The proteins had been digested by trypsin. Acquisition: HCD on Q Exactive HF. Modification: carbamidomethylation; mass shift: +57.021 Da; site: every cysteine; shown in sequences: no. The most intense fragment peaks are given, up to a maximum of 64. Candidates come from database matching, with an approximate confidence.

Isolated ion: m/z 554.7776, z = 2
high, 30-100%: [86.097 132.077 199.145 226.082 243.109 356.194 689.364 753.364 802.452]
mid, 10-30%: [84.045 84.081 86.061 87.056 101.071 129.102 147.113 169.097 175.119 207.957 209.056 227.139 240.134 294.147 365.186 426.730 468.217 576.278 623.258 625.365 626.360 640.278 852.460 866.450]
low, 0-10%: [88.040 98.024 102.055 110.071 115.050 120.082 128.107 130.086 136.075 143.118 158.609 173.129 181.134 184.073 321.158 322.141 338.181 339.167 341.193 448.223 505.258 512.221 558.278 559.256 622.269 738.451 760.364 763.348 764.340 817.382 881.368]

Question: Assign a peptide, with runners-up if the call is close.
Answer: NQLIQM(+15.99)AM(+15.99)K (99%)

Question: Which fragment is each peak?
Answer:
84.045  Imm-Q-NH3
84.081  Imm-K-NH3
86.097  Imm-L/I
87.056  a1
101.071  Imm-Q
129.102  y1-H2O
130.086  y1-NH3
147.113  y1
226.082  b2-NH3
243.109  b2
294.147  y2
338.181  b3-H2O
339.167  b3-NH3
356.194  b3
365.186  y3
448.223  y4-CH4SO
512.221  y4
576.278  y5-CH4SO
623.258  y5-NH3
640.278  y5
689.364  y6-CH4SO
753.364  y6
802.452  y7-CH4SO
866.450  y7

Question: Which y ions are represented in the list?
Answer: y1, y2, y3, y4, y5, y6 and y7.

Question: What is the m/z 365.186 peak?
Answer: mz=365.186; ion=y3; description=the last 3 residues (AMK), charge 1+

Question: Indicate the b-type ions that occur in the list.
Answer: b2 and b3.

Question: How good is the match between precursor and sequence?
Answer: A theoretical m/z of 554.7781 puts the error at -0.9 ppm.